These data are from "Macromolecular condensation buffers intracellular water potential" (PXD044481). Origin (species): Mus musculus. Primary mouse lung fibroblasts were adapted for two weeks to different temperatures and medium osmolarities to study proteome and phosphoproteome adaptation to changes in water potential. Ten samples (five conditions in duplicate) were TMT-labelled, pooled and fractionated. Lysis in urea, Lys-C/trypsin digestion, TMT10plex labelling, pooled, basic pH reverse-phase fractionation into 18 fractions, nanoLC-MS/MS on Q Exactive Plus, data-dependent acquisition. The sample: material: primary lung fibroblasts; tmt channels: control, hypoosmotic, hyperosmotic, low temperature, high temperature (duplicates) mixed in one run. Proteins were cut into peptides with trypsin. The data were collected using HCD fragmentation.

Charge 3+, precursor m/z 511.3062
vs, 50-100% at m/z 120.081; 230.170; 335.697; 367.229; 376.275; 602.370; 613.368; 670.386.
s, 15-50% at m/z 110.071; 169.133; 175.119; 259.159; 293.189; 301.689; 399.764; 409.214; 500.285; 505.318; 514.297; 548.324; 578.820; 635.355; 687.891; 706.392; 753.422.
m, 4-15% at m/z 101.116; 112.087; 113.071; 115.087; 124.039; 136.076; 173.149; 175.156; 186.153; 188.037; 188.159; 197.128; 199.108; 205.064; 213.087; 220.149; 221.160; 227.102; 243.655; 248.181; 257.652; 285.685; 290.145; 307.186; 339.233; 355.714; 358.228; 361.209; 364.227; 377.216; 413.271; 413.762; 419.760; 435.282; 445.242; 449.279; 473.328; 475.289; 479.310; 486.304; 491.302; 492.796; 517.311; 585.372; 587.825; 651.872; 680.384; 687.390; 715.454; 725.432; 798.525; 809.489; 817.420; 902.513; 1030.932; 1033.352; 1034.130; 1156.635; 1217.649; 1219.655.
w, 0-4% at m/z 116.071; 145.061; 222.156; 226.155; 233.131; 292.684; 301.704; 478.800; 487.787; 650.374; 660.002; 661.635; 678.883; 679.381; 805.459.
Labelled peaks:
  376.28 y_1
  230.17 intact tag
  613.37 b_3-NH3
  259.16 b_2(2+)
  635.36 y_4
  706.39 y_5
  500.29 b_2-NH3
  548.32 y_3
  578.82 b_9(2+)
  307.19 b_3-NH3(2+)
  491.30 y_2
  902.51 y_7
  809.49 b_5-NH3
  364.23 b_4(2+)
  413.76 b_5(2+)
  449.28 b_6(2+)
  355.71 b_4-NH3(2+)
  517.31 b_2
  112.09 imm R-NH3
  361.21 b_1
  1156.64 b_9
  492.80 b_7(2+)
  805.46 y_6
Best hit: (tmt)-MRLPVASGDK(tmt)
Certainty: 0.99
Other candidates: none close
Modifications: a TMT 6/10/11-plex tag on the N-terminus and a TMT 6/10/11-plex tag on K10 | Elemental formula: C61[13C]8H120N16[15N]2O18S | Calculated monoisotopic mass: 1530.8958 Da | Bonds covered: 9 of 9 | From protein: Cyclin-T1 (Ccnt1, Q9QWV9) | Protein's organism: Mus musculus | Neutral mass: 1530.897 Da
Likely also present: (tmt)-HFVGM(ox)LPEK(tmt)/3 at m/z 511.29, with y_2 505.32, b_2 514.30, y_3 602.37, b_4 670.39, y_4 715.45, b_5 817.42